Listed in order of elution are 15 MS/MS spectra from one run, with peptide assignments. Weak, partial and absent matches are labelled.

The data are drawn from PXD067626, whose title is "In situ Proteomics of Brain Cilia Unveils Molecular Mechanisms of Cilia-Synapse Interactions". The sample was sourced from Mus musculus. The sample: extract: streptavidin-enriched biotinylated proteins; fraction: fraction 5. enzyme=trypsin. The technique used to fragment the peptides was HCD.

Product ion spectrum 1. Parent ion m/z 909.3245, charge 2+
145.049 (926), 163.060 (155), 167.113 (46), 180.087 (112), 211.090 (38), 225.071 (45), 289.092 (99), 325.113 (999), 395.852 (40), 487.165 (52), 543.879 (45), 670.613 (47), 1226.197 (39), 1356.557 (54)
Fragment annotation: no ion series assigned
What it could be: none found

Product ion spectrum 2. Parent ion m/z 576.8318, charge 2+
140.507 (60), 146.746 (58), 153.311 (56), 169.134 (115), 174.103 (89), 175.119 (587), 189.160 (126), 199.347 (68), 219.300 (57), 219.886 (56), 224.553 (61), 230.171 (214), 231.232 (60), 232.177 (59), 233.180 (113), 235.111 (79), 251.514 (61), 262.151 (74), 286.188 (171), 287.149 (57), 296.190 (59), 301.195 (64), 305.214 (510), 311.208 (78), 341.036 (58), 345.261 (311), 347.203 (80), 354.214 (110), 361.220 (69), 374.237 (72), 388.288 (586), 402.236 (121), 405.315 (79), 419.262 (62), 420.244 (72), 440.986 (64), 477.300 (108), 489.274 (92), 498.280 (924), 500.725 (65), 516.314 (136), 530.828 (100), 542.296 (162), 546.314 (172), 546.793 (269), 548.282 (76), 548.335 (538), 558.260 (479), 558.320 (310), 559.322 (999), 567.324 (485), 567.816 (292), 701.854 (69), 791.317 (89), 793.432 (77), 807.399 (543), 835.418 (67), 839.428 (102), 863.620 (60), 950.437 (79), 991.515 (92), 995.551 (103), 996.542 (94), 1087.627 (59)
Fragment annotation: no ion series assigned
What it could be: unknown

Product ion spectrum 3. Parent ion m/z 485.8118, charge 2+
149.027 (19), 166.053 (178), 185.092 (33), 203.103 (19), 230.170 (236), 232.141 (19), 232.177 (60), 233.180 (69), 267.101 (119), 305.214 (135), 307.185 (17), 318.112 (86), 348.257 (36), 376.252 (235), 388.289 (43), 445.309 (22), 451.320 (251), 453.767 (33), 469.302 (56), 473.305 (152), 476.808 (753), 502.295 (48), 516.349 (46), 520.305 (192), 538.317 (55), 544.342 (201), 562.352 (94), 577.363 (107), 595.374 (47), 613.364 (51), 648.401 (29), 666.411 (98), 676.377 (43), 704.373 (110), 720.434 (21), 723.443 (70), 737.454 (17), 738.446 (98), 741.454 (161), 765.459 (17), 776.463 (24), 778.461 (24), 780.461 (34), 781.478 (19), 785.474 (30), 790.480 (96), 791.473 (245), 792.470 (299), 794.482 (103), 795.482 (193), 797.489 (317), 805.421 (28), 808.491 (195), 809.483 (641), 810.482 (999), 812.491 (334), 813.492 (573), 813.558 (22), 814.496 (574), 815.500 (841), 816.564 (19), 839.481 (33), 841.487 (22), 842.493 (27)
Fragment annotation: no ion series assigned
What it could be: not identified

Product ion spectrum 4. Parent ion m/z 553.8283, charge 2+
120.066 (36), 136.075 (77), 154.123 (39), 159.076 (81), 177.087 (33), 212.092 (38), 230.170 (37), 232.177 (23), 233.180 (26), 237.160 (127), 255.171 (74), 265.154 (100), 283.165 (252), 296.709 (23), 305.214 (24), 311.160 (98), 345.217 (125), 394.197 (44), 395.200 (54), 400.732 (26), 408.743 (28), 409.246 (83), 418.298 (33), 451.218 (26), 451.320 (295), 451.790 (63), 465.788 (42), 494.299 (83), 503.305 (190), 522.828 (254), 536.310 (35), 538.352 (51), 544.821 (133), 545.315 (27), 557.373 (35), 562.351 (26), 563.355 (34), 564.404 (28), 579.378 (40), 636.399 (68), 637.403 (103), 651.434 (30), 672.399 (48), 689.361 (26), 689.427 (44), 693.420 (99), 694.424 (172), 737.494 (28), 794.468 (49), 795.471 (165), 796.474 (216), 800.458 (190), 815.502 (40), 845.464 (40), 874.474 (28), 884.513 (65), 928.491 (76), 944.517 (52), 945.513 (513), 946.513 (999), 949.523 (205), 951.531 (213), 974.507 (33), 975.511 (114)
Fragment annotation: no ion series assigned
What it could be: no peptide assigned

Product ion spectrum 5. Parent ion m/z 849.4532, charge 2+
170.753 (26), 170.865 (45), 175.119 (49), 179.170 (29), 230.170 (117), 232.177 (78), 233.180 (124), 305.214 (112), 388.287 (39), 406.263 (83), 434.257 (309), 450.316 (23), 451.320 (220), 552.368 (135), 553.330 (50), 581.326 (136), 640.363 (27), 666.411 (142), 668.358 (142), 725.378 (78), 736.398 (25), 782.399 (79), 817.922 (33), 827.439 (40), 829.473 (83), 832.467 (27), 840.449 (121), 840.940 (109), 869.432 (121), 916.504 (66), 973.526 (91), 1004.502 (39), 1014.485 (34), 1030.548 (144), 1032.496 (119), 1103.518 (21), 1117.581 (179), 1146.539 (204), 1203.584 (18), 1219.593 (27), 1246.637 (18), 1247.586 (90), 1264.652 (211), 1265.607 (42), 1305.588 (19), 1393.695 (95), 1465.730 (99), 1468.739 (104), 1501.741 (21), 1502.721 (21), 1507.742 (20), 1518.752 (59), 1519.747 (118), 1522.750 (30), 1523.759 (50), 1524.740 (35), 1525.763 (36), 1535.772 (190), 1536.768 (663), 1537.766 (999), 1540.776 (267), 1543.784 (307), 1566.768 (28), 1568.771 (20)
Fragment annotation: 451.320 is y1, 552.368 is y2, 666.411 is y3, 829.473 is y4, 916.504 is y5, 973.526 is y6, 1030.548 is y7, 1117.581 is y8, 1264.652 is y9, 434.257 is b1, 581.326 is b2, 668.358 is b3, 725.378 is b4, 782.399 is b5, 869.432 is b6, 1032.496 is b7, 1146.539 is b8, 1247.586 is b9, 1246.637 is y9-H2O, 1014.485 is b7-H2O, 406.263 is a1, 553.330 is a2, 640.363 is a3, 1004.502 is a7, 1219.593 is a9, 840.449 is parent-H2O++, 840.940 is parent-NH3++, 305.214 is tag ion
What it could be:
1) [TMTpro]-EFSGGSYNTK[TMTpro] 99%
Taxon: Mus musculus | Order taken from the database: none

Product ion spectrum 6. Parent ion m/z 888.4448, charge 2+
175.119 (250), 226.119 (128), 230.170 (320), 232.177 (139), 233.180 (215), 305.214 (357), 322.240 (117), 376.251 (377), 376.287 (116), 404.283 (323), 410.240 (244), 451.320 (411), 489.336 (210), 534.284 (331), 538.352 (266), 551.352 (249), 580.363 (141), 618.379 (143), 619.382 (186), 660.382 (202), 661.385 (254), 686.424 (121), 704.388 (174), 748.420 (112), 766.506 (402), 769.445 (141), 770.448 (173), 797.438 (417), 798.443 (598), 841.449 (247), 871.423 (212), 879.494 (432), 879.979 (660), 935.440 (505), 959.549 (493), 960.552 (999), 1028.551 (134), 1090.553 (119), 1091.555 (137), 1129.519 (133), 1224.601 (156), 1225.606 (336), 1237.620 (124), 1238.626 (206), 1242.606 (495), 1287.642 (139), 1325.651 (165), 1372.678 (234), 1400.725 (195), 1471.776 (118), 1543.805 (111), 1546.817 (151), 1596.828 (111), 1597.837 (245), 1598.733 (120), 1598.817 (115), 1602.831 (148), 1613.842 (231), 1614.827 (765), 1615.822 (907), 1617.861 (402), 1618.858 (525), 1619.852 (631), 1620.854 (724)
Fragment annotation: 175.119 is y1, 935.440 is y7, 1129.519 is y9, 1242.606 is y10, 534.284 is b2, 704.388 is b4, 841.449 is b5, 1224.601 is y10-H2O, 305.214 is tag ion
What it could be:
1) [TMTpro]-NDLGHPFC[Carbamidomethyl]ENLR 90%
Taxon: Mus musculus | Order taken from the database: N1-D2, P6-L11

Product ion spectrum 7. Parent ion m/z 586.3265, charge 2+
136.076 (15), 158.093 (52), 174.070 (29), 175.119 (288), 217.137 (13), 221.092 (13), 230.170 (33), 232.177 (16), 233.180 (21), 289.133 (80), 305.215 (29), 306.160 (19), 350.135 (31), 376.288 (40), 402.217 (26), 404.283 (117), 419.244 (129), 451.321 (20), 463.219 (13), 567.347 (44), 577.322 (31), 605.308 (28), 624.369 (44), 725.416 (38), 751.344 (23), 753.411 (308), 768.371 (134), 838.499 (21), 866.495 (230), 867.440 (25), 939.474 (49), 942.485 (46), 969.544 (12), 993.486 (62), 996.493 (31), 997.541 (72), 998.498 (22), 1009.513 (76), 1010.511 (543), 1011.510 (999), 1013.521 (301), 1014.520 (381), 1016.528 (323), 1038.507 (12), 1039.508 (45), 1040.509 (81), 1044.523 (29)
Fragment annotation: 175.119 is y1, 306.160 is y2, 419.244 is y3, 605.308 is y5, 768.371 is y6, 404.283 is b1, 567.347 is b2, 624.369 is b3, 753.411 is b4, 866.495 is b5, 997.541 is b6, 158.093 is y1-NH3, 289.133 is y2-NH3, 402.217 is y3-NH3, 751.344 is y6-NH3, 376.288 is a1, 725.416 is a4, 838.499 is a5, 969.544 is a6, 577.322 is parent-H2O++, 350.135 is internal YGE, 463.219 is internal YGEL, 136.076 is imm. Y, 305.215 is tag ion
What it could be:
1) [TMTpro]-VYGELMR 99%
Taxon: Mus musculus | Order taken from the database: none

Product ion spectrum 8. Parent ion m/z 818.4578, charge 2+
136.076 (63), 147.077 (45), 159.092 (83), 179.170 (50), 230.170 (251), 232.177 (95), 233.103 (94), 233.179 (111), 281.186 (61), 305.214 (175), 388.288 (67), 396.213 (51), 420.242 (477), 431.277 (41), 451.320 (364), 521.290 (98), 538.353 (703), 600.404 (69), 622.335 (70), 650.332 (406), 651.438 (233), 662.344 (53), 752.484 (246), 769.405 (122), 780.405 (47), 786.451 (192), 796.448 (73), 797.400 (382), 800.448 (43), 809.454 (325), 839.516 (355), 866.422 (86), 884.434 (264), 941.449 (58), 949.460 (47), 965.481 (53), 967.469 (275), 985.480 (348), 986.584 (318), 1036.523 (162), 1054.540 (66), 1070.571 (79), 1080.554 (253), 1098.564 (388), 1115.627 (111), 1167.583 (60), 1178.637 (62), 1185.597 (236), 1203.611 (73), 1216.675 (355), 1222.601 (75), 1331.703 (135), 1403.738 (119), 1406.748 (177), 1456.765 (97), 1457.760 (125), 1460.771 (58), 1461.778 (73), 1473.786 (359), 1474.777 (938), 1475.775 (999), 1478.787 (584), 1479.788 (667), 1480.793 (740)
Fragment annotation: 451.320 is y1, 538.353 is y2, 651.438 is y3, 752.484 is y4, 839.516 is y5, 986.584 is y6, 1115.627 is y7, 1216.675 is y8, 420.242 is b1, 521.290 is b2, 650.332 is b3, 797.400 is b4, 884.434 is b5, 985.480 is b6, 1098.564 is b7, 1185.597 is b8, 866.422 is b5-H2O, 967.469 is b6-H2O, 1080.554 is b7-H2O, 1167.583 is b8-H2O, 622.335 is a3, 769.405 is a4, 1070.571 is a7, 809.454 is parent-H2O++, 305.214 is tag ion
What it could be:
1) [TMTpro]-DTEFSTISK[TMTpro] 99%
Taxon: Mus musculus | Order taken from the database: none

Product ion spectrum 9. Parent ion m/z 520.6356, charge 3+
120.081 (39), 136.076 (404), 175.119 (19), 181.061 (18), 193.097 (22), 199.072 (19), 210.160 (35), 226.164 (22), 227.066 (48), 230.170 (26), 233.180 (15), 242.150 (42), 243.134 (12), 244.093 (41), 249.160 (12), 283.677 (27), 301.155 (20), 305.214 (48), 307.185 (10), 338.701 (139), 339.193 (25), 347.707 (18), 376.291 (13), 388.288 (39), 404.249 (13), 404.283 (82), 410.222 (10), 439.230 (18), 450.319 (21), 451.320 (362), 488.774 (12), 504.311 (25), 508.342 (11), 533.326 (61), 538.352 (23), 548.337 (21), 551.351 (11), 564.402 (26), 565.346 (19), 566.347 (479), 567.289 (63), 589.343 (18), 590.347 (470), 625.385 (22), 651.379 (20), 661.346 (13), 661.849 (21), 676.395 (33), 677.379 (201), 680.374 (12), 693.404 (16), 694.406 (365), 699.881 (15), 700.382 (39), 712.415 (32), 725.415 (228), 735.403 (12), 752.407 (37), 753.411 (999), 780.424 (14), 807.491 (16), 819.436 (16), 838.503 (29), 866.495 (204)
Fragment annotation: 451.320 is y1, 226.164 is y1++, 566.347 is y2, 283.677 is y2++, 694.406 is y3, 347.707 is y3++, 807.491 is y4, 404.249 is y4++, 404.283 is b1, 533.326 is b2, 590.347 is b3, 753.411 is b4, 866.495 is b5, 548.337 is y2-H2O, 676.395 is y3-H2O, 677.379 is y3-NH3, 338.701 is y3-H2O++, 339.193 is y3-NH3++, 735.403 is b4-H2O, 376.291 is a1, 725.415 is a4, 838.503 is a5, 242.150 is internal IQ, 244.093 is internal QD, 136.076 is imm. Y, 305.214 is tag ion
What it could be:
1) [TMTpro]-VEGYIQDK[TMTpro] 99%
Order taken from the database: none

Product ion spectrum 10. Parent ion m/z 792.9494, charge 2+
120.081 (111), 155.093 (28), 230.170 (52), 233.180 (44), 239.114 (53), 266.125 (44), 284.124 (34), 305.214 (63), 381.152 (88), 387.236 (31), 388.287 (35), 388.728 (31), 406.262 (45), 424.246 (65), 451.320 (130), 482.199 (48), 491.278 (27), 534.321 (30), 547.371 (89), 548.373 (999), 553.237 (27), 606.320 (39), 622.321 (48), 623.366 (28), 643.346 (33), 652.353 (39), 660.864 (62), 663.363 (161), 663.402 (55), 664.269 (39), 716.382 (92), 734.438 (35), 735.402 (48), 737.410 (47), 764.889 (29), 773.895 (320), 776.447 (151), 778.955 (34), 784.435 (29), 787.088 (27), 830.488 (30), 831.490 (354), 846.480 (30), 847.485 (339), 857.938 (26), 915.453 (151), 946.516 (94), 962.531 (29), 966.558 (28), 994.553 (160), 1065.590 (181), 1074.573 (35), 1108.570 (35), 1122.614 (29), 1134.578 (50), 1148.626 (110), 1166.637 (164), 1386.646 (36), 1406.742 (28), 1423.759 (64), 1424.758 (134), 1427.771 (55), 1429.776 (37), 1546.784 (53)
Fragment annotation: 451.320 is y1, 623.366 is y3, 737.410 is y4, 491.278 is b2, 622.321 is b3, 735.402 is b4, 962.531 is b6, 1134.578 is b8, 784.435 is parent-NH3++, 305.214 is tag ion
What it could be:
1) [TMTpro]-GEMLLNGDK[TMTpro] 90%
Taxon: Mus musculus | Order taken from the database: G1-E2, G7-D8

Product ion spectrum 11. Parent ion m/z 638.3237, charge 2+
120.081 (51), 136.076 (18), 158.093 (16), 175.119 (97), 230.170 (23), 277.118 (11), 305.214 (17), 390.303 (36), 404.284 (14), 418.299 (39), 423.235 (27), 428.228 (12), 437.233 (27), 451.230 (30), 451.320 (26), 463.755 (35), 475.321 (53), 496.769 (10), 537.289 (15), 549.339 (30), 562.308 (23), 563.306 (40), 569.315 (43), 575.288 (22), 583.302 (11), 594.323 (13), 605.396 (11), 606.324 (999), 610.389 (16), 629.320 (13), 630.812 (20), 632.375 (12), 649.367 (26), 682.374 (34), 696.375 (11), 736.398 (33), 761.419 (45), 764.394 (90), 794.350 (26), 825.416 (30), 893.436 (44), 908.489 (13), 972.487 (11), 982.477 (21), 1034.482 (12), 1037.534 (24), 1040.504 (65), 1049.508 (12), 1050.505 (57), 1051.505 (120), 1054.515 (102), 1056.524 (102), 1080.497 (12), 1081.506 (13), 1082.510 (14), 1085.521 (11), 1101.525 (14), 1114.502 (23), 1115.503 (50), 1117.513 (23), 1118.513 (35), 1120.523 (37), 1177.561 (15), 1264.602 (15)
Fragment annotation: 175.119 is y1, 451.230 is y3, 418.299 is b1, 549.339 is b2, 696.375 is b3, 825.416 is b4, 972.487 is b5, 1101.525 is b6, 158.093 is y1-NH3, 794.350 is y6-CH4SO, 632.375 is b3-CH4SO, 761.419 is b4-CH4SO, 908.489 is b5-CH4SO, 1037.534 is b6-CH4SO, 390.303 is a1, 606.324 is parent-CH4SO++, 629.320 is parent-H2O++, 120.081 is imm. F, 305.214 is tag ion
What it could be:
1) [TMTpro]-IMM[Oxidation]EFER 85%
Taxon: Mus musculus | Order taken from the database: none

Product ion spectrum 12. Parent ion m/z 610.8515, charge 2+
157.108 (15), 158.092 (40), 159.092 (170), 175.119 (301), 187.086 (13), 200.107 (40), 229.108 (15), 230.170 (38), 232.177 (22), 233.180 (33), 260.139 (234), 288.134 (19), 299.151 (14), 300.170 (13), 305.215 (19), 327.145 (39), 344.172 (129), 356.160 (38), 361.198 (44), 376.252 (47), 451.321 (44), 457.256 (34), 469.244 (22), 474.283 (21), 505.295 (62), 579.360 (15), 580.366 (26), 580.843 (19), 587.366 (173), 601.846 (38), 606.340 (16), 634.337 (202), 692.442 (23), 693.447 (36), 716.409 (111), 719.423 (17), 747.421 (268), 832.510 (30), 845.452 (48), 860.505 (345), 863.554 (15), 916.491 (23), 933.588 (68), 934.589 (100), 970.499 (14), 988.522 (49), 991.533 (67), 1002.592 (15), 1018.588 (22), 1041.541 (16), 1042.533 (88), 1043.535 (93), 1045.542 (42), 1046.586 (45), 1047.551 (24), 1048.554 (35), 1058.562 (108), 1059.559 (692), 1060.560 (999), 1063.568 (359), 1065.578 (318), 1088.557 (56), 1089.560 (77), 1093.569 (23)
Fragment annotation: 175.119 is y1, 361.198 is y2, 474.283 is y3, 587.366 is y4, 716.409 is y5, 845.452 is y6, 376.252 is b1, 505.295 is b2, 634.337 is b3, 747.421 is b4, 860.505 is b5, 1046.586 is b6, 157.108 is y1-H2O, 158.092 is y1-NH3, 344.172 is y2-NH3, 457.256 is y3-NH3, 606.340 is a3, 719.423 is a4, 832.510 is a5, 1018.588 is a6, 601.846 is parent-H2O++, 159.092 is imm. W, 305.215 is tag ion
What it could be:
1) [TMTpro]-AEELLWR 90%
2) [TMTpro]-AEEIIWR 10%
Order taken from the database: none

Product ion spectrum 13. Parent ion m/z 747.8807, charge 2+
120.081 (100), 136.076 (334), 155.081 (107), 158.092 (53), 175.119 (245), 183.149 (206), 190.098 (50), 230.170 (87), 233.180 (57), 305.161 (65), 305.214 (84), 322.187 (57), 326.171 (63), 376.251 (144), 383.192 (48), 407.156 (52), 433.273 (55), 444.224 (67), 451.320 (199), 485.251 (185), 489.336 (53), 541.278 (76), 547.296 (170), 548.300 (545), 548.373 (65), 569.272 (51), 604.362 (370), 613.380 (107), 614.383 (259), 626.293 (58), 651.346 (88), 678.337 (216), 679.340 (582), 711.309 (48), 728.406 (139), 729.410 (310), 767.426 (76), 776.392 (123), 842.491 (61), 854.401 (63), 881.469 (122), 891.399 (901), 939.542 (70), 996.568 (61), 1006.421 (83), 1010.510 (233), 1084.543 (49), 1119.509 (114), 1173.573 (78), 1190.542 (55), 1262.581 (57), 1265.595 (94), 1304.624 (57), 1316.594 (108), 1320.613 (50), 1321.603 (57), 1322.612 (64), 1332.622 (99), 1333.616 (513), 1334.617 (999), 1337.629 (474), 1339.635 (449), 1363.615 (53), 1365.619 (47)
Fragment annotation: no ion series assigned
What it could be: unknown
A peptide near this m/z would explain some peaks: [TMTpro]-QDMPPPGGYGPIDYK[TMTpro], charge 3, m/z 748.39; its peaks: 451.320 is y1, 548.300 is b2, 614.383 is y2, 679.340 is b3, 729.410 is y3, 776.392 is b4, 842.491 is y4, 939.542 is y5, 996.568 is y6, 1084.543 is b8, 1304.624 is b10

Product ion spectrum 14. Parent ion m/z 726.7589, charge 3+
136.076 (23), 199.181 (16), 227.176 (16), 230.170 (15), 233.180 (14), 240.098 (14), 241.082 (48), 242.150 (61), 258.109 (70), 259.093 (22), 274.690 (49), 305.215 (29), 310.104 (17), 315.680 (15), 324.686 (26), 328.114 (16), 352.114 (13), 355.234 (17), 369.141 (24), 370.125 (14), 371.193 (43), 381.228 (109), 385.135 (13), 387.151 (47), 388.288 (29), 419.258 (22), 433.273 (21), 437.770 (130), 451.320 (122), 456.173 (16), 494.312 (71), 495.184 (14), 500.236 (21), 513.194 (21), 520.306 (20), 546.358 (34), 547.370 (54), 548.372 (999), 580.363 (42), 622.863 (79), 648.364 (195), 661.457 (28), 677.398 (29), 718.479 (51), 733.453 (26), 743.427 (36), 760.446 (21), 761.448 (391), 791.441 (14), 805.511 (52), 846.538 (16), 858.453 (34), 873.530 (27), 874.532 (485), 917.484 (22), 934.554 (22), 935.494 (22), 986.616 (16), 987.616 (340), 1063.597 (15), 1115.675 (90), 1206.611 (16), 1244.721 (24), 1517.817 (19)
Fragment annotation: 451.320 is y1, 548.372 is y2, 274.690 is y2++, 661.457 is y3, 718.479 is y4, 805.511 is y5, 934.554 is y6, 1063.597 is y7, 419.258 is b1, 520.306 is b2, 648.364 is b3, 761.448 is b4, 874.532 is b5, 987.616 is b6, 1115.675 is b7, 1244.721 is b8, 1517.817 is b11, 733.453 is a4, 846.538 is a5, 199.181 is internal II-CO, 227.176 is internal II, 240.098 is internal QE-H2O, 241.082 is internal EE-H2O, 242.150 is internal QI, 258.109 is internal QE, 259.093 is internal EE, 355.234 is internal QII, 369.141 is internal QEE-H2O, 371.193 is internal IQE, 387.151 is internal QEE, 500.236 is internal IQEE, 305.215 is tag ion
What it could be:
1) [TMTpro]-NTQIIIQEESGIPK[TMTpro] 99%
Taxon: Mus musculus | Order taken from the database: none

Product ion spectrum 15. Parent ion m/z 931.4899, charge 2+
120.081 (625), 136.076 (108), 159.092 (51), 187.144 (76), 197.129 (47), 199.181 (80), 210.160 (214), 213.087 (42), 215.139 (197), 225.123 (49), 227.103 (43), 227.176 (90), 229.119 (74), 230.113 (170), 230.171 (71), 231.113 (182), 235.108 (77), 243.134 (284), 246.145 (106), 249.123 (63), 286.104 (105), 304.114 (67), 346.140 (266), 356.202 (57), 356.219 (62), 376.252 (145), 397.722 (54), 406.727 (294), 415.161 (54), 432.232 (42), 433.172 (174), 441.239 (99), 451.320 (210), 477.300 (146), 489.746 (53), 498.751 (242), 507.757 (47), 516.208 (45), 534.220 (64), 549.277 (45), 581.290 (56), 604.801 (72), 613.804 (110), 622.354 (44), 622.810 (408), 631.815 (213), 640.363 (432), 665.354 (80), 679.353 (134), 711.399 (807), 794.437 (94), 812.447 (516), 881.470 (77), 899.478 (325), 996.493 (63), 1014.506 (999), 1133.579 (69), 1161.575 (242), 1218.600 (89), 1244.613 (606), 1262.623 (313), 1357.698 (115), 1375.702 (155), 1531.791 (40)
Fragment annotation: no ion series assigned
What it could be: none found